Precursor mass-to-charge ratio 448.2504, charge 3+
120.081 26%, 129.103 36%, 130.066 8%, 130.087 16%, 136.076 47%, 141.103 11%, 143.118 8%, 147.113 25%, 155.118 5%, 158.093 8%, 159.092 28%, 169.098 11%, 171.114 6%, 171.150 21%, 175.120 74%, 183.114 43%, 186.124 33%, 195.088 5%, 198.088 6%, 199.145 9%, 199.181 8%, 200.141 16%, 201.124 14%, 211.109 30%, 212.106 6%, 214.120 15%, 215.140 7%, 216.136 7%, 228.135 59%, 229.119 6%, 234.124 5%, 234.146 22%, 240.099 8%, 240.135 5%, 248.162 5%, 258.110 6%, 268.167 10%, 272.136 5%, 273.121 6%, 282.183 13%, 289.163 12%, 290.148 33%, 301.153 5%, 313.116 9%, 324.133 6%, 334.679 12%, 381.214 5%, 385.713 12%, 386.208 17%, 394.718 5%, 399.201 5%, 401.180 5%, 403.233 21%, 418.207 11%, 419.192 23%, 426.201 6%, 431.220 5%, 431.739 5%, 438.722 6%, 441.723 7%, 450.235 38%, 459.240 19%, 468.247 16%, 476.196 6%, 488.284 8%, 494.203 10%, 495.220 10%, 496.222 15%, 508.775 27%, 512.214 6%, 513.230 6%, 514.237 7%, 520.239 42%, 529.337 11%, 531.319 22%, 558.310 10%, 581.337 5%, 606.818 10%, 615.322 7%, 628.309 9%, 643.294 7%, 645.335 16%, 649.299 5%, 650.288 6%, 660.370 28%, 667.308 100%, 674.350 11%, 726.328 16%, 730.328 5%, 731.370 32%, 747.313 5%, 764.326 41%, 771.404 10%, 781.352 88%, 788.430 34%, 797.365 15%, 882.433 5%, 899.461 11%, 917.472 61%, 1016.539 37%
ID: LNVVEQEKIDR, probability 99%
Modified residues: none
Monoisotopic mass: 1341.7252 Da
Intensity explained: 34%
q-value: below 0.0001
Measured neutral mass: 1341.729 Da
Matched peaks: 175.120 y1; 917.472 y7; 228.135 b2; 450.235 y7-H2O^2; 1016.539 y8; 788.430 y6; 290.148 y2; 211.109 b2-NH3; 660.370 y5; 508.775 y8^2; 403.233 y3; 459.240 y7^2; 386.208 y3-NH3; 200.141 a2; 385.713 y6-H2O^2; 899.461 y7-H2O; 771.404 y6-NH3; 558.310 y9^2; 606.818 y10-NH3^2; 158.093 y1-NH3; 273.121 y2-NH3; 272.136 y2-H2O; 394.718 y6^2
Likely interfering peptide: INFTEDR (2+, m/z 447.72): 419.192 y3; 520.239 y4; 667.308 y5; 781.352 y6

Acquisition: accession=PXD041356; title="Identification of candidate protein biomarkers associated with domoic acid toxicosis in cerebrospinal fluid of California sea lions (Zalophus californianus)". The sample is from Zalophus californianus. Protease for the digest: trypsin. Spectrometer: Orbitrap Fusion Lumos.